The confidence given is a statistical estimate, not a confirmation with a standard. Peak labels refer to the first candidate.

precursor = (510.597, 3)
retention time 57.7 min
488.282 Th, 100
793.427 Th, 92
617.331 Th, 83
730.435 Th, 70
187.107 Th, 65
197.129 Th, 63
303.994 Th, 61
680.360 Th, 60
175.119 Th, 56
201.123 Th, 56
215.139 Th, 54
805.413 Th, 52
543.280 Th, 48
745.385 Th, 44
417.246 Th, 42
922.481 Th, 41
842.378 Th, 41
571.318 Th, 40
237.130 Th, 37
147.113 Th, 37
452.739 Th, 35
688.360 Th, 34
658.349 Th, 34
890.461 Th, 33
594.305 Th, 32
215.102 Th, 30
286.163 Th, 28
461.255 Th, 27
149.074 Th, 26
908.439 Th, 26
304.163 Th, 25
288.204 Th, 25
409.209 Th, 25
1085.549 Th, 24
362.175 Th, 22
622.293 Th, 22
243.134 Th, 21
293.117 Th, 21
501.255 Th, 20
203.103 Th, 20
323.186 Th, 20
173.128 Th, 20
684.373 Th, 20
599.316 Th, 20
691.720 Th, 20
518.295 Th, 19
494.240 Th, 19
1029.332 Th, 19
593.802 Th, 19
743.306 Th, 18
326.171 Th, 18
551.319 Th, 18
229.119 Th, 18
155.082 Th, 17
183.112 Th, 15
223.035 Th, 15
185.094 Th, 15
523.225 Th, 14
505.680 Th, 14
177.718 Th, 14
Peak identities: 147.113 -> y1, 551.319 -> y4, 680.360 -> y5, 922.481 -> y7, 1085.549 -> y8, 543.280 -> y8^2+, 593.802 -> y9^2+, 243.134 -> b2, 452.739 -> y7-H2O^2+, 326.171 -> b3-H2O, 215.139 -> a2
Best hit: ELTTYEIEEFKK
Reliability: high, 99%
PTMs: none
Calculated monoisotopic mass: 1528.7661 Da
Explained intensity: 19%
Bonds covered: 7 of 11
Taxon: Bos taurus
Residues whose order the peaks leave open: E1-L2, E6-I7, E9-K11
Further peaks fit a co-eluting peptide: VGGHAAEYGAEALER, 3+, precursor 510.58. Ions: 175.119 -> y1, 304.163 -> y2, 417.246 -> y3, 488.282 -> y4, 622.293 -> b7, 688.360 -> y6, 745.385 -> y7, 842.378 -> b9

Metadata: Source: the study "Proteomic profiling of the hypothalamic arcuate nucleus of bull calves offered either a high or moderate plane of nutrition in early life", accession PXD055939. Origin (species): Bos taurus. Sample details: material: hypothalamic arcuate nucleus. The protease used was trypsin. Fragmentation by HCD; spectra measured on Q Exactive HF.